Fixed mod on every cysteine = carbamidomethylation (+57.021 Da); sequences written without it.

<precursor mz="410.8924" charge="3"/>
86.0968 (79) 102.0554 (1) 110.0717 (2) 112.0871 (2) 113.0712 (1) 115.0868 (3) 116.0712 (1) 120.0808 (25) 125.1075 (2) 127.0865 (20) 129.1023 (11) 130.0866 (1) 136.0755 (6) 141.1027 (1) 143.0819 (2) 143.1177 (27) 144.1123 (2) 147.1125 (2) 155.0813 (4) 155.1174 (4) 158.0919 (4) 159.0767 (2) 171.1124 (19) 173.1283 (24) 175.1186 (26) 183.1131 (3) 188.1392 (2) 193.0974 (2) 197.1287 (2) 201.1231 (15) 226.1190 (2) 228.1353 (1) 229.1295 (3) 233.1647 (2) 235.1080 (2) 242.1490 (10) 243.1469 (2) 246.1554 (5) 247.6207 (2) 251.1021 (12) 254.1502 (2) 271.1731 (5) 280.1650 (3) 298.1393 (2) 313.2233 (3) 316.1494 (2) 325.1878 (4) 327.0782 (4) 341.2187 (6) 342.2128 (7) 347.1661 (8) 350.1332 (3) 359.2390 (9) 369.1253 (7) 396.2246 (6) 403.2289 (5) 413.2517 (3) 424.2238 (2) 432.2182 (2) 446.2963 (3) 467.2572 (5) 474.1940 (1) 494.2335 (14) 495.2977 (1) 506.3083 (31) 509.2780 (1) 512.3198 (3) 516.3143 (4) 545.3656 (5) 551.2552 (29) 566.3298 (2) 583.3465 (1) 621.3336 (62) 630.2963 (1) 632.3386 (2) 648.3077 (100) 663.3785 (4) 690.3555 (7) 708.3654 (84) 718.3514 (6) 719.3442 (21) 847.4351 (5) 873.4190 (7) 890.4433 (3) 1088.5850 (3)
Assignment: VAAVK(carb)APGFGDR [0.90]
Modified residues: carbamylation on K5; Matched intensity: 40%; Taxon: Pseudomonas aeruginosa
Ions assigned:
| m/z | ion |
|---|---|
| 112.0871 | imm R-NH3 |
| 120.0808 | imm F |
| 143.1177 | a(2) |
| 158.0919 | y(1)-NH3 |
| 171.1124 | b(2) |
| 175.1186 | y(1) |
| 226.1190 | internal APG |
| 242.1490 | b(3) |
| 247.6207 | y(4) 2+ |
| 313.2233 | a(4) |
| 341.2187 | b(4) |
| 342.2128 | internal AVK(carb) |
| 347.1661 | y(3) |
| 413.2517 | internal AAVK(carb) |
| 474.1940 | internal PGFGD |
| 494.2335 | y(4) |
| 512.3198 | b(5) |
| 551.2552 | y(5) |
| 566.3298 | b(6)-NH3 |
| 630.2963 | y(6)-H2O |
| 648.3077 | y(6) |
| 663.3785 | b(7)-NH3 |
| 719.3442 | y(7) |
| 873.4190 | y(8)-NH3 |
| 890.4433 | y(8) |

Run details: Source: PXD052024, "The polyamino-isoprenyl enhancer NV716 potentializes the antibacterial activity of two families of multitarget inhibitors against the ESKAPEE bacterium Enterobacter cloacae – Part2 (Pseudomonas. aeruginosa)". Sample source (organism): Pseudomonas aeruginosa BWHPSA046. Sample details: strain: PAO1; material: total cell lysate; extract: streptavidin enrichment of desthiobiotin-clicked proteins. Digestion: trypsin. Data were collected on Q Exactive Plus. Where isotope peaks gave a fragment's charge, it was converted to its singly charged m/z.